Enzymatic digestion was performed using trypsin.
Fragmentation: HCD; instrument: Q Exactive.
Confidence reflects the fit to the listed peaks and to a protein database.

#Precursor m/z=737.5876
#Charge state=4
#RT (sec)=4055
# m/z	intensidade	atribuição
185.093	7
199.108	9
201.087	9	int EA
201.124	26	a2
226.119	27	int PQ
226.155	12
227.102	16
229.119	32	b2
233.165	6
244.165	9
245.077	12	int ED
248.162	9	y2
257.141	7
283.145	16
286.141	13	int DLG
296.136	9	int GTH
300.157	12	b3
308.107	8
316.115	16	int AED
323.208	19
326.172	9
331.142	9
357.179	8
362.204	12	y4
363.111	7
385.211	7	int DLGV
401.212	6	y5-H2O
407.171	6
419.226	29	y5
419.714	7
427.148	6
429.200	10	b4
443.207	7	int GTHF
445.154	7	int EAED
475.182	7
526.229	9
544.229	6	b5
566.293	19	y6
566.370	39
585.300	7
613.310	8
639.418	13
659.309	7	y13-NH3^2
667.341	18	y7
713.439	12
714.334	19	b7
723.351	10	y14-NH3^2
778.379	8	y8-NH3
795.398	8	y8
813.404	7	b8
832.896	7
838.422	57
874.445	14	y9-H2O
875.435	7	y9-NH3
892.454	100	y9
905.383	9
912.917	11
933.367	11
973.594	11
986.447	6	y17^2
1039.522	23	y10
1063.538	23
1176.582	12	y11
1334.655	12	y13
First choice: VEAEDLGVYYC[Carbamidomethyl]WQGTHFPQTFGGGTK
Conf.: very high
Modifications: carbamidomethylation on C11
Elemental formula: C134H187N33O41S
Monoisotopic mass: 2946.3283 Da
Mass error: -2.4 ppm
Explained intensity: 57%
Cleavages seen: 17 of 25
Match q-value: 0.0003
Order not shown by the fragments: V1-E2, L6-G7, Y10-Q13, G14-T15, T25-K26